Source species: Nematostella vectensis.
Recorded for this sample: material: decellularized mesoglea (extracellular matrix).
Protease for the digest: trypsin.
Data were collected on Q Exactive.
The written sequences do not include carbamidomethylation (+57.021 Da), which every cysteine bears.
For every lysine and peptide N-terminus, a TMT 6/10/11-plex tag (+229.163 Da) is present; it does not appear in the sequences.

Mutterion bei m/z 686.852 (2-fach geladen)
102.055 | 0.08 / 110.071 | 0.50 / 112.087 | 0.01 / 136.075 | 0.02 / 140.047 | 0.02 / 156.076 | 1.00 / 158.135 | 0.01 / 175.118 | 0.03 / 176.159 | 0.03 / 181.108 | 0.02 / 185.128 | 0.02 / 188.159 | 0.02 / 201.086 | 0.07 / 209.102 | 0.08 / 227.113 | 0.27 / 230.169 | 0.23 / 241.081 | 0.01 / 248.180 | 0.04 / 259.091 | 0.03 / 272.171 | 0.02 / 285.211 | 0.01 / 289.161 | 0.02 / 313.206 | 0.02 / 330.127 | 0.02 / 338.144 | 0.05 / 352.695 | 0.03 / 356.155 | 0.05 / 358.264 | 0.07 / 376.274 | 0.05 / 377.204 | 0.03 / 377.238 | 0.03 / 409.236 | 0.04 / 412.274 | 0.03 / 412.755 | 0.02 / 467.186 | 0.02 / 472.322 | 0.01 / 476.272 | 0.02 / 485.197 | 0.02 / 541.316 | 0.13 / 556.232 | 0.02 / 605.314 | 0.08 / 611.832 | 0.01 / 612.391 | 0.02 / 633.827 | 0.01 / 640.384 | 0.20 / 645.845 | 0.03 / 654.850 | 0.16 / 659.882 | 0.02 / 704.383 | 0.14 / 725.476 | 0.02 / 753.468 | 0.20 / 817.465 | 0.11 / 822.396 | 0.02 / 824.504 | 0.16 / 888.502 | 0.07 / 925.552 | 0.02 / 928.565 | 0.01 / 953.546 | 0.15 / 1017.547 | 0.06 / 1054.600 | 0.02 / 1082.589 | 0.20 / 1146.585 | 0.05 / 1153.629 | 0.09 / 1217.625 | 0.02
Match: M[+15.9949]VEVLAEEAH (prob. 99%)
PTMs: oxidation on M1
Formula: C56[13C]4H98N13[15N]O20S
Monoisotopic mass: 1371.6907 Da
Bond coverage: 9 of 9
Protein: Vitellogenin (NEMVEDRAFT_v1g205229, A7S177)
Species: Nematostella vectensis
Order taken from the database: none
Peak annotations:
102.055 | 0.08 immonium E / 110.071 | 0.50 immonium H / 112.087 | 0.01 ? / 136.075 | 0.02 ? / 140.047 | 0.02 ? / 156.076 | 1.00 y1 / 158.135 | 0.01 ? / 175.118 | 0.03 ? / 176.159 | 0.03 ? / 181.108 | 0.02 ? / 185.128 | 0.02 LA internal / 188.159 | 0.02 ? / 201.086 | 0.07 AE internal / 209.102 | 0.08 y2-H2O / 227.113 | 0.27 y2 / 230.169 | 0.23 whole tag / 241.081 | 0.01 EE-H2O internal / 248.180 | 0.04 ? / 259.091 | 0.03 EE internal / 272.171 | 0.02 ? / 285.211 | 0.01 ? / 289.161 | 0.02 ? / 313.206 | 0.02 ? / 330.127 | 0.02 AEE internal / 338.144 | 0.05 y3-H2O / 352.695 | 0.03 ? / 356.155 | 0.05 y3 / 358.264 | 0.07 ? / 376.274 | 0.05 ? / 377.204 | 0.03 b1 / 377.238 | 0.03 ? / 409.236 | 0.04 ? / 412.274 | 0.03 b2-CH4SO / 412.755 | 0.02 ? / 467.186 | 0.02 y4-H2O / 472.322 | 0.01 ? / 476.272 | 0.02 b2 / 485.197 | 0.02 y4 / 541.316 | 0.13 b3-CH4SO / 556.232 | 0.02 y5 / 605.314 | 0.08 b3 / 611.832 | 0.01 ? / 612.391 | 0.02 ? / 633.827 | 0.01 ? / 640.384 | 0.20 b4-CH4SO / 645.845 | 0.03 ? / 654.850 | 0.16 p-CH4SO++ / 659.882 | 0.02 ? / 704.383 | 0.14 b4 / 725.476 | 0.02 ? / 753.468 | 0.20 b5-CH4SO / 817.465 | 0.11 b5 / 822.396 | 0.02 ? / 824.504 | 0.16 b6-CH4SO / 888.502 | 0.07 b6 / 925.552 | 0.02 ? / 928.565 | 0.01 ? / 953.546 | 0.15 b7-CH4SO / 1017.547 | 0.06 b7 / 1054.600 | 0.02 ? / 1082.589 | 0.20 b8-CH4SO / 1146.585 | 0.05 b8 / 1153.629 | 0.09 b9-CH4SO / 1217.625 | 0.02 b9